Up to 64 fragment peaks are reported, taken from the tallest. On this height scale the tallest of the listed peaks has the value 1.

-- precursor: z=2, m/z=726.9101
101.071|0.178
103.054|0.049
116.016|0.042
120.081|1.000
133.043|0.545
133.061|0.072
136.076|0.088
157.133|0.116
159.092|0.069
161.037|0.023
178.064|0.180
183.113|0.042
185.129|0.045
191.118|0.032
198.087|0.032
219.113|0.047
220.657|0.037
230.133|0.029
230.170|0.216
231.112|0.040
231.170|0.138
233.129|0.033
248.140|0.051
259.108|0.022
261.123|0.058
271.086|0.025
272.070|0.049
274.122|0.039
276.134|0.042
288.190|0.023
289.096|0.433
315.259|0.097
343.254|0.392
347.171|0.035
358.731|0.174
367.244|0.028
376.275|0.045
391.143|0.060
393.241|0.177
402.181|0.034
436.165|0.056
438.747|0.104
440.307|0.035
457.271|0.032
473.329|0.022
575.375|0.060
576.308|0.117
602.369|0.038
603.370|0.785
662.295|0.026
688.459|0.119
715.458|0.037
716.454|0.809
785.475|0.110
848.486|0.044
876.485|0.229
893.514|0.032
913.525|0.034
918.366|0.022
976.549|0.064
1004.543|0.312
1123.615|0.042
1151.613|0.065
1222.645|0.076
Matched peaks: y2+ at 231.170, b1+ at 343.254, b2+ at 440.307, b3+ at 603.370, b4+ at 716.454, b5+ at 876.485, b6+ at 1004.543, b7+ at 1151.613, b8+ at 1222.645, a1+ at 315.259, a3+ at 575.375, a4+ at 688.459, a5+ at 848.486, a6+ at 976.549, a7+ at 1123.615, internal-AI-CO at 157.133, internal-AI at 185.129, internal-FA-CO at 191.118, internal-FA at 219.113, internal-PY-CO at 233.129, internal-QF-CO at 248.140, internal-PY at 261.123, internal-IC(cam) at 274.122, internal-QF at 276.134, internal-C(cam)Q at 289.096, internal-QFA at 347.171, internal-IC(cam)Q at 402.181, internal-C(cam)QF at 436.165, internal-PYIC(cam)Q at 662.295, imm Q at 101.071, imm F at 120.081, imm C(cam) at 133.043, imm Y at 136.076, whole tag at 230.170
Match: (tmt)-LPYIC(cam)QFAIV
Confidence: confident
Modifications: a TMT 6/10/11-plex tag on the N-terminus and carbamidomethylation on C5
Mass error: +0.5 ppm
Intensity explained: 78%
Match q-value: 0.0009
Protein: C-type lectin domain family 3 member B (CLEC3B, A0A8C0N269)
Species: Canis lupus
Residues the ladder does not order: I9-V10

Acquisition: Source organism: Canis lupus familiaris. The sample: material: cerebrospinal fluid; multiplexed groups: intervertebral disc herniation and healthy control, with pooled internal standard. Proteolysis was carried out with trypsin. The spectra were recorded on Q Exactive Plus.